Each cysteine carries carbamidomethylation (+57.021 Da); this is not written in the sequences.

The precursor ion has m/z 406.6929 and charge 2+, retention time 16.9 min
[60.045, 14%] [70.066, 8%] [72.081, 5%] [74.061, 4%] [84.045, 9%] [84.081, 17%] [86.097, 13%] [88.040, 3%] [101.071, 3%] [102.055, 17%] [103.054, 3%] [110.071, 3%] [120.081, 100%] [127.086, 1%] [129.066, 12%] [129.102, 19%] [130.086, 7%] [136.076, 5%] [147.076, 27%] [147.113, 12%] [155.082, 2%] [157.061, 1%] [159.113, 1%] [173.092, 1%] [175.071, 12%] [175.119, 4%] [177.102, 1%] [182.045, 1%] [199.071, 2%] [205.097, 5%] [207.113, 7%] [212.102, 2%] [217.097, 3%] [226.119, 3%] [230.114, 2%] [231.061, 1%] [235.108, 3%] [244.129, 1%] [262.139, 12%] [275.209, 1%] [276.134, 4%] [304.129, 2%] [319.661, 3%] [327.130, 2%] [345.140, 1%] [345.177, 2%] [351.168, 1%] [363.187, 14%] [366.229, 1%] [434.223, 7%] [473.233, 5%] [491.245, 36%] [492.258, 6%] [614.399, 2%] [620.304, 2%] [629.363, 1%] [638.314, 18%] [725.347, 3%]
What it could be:
1. SSFGATDK - secure
Monoisotopic mass: 811.3712 Da
Error: +0.1 ppm
Matched intensity: 80%
Bonds covered: 7 of 7
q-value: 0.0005
Protein's organism: Mytilus edulis
Neutral mass: 811.371 Da
What each peak is: 147.113 y(1)+, 262.139 y(2)+, 363.187 y(3)+, 434.223 y(4)+, 491.245 y(5)+, 638.314 y(6)+, 319.661 y(6)++, 725.347 y(7)+, 175.071 b(2)+, 129.102 y(1)-H2O+, 130.086 y(1)-NH3+, 244.129 y(2)-H2O+, 345.177 y(3)-H2O+, 473.233 y(5)-H2O+, 620.304 y(6)-H2O+, 157.061 b(2)-H2O+, 304.129 b(3)-H2O+, 60.045 a(1)+, 147.076 a(2)+, 101.071 int GA-CO, 129.066 int GA, 155.082 int AT-H2O, 173.092 int AT, 177.102 int FG-CO, 205.097 int FG, 207.113 int SF-CO, 212.102 int GAT-H2O, 217.097 int SF-H2O, 230.114 int GAT, 235.108 int SF, 276.134 int FGA, 345.140 int GATD, 74.061 imm(T), 84.081 imm(K-NH3), 88.040 imm(D), 120.081 imm(F)

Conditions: Biological source: Mytilus edulis. Proteolysis was carried out with trypsin. Mass spectrometer: Q Exactive.